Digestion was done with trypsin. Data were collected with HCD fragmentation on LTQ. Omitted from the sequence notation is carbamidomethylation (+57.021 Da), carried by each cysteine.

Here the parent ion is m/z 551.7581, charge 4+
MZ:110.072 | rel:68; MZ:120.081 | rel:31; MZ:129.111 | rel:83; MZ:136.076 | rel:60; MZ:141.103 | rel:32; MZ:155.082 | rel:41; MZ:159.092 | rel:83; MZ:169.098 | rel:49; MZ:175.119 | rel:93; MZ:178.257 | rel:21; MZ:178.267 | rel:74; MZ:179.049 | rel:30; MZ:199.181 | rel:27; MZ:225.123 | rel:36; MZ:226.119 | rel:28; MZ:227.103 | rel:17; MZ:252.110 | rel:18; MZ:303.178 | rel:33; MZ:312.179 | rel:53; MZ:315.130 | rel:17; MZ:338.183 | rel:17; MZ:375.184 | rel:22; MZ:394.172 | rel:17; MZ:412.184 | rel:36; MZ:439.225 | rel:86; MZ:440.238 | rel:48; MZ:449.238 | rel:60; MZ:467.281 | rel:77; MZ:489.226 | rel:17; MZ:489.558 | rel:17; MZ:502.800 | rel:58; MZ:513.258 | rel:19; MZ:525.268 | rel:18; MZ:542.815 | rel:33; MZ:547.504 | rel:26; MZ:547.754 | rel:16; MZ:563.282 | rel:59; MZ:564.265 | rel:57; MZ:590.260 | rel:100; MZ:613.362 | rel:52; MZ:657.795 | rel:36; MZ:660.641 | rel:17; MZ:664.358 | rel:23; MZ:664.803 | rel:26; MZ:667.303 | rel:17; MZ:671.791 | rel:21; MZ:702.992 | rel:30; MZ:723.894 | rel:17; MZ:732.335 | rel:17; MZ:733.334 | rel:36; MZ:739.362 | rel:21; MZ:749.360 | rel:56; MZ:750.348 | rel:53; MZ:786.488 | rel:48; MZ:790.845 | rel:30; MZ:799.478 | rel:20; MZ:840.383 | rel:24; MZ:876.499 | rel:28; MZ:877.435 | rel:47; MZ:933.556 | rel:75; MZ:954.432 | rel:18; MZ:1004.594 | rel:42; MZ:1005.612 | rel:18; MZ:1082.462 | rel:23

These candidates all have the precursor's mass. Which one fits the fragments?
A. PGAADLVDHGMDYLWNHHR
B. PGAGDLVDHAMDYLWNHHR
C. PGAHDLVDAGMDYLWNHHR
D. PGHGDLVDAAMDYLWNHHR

It's A: PGAADLVDHGMDYLWNHHR.

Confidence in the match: 99%
Fragment assignments: 110.072 imm H, 136.076 imm Y, 155.082 b2, 159.092 imm W, 175.119 y1, 225.123 y3²⁺, 226.119 b3, 252.110 internal NH, 312.179 y2, 315.130 internal GAAD, 375.184 y5²⁺, 394.172 b5-H2O, 412.184 b5, 449.238 y3, 489.226 y11³⁺, 489.558 y11³⁺+i, 513.258 y7²⁺, 525.268 b6, 547.504 prec-NH3⁴⁺, 547.754 prec-NH3⁴⁺+i, 563.282 y4, 590.260 b12²⁺, 664.803 y10²⁺, 671.791 b13²⁺, 702.992 y18³⁺, 732.335 y5-NH3, 733.334 y11²⁺, 739.362 b8, 749.360 y5, 790.845 y12²⁺, 840.383 y13²⁺, 954.432 y15²⁺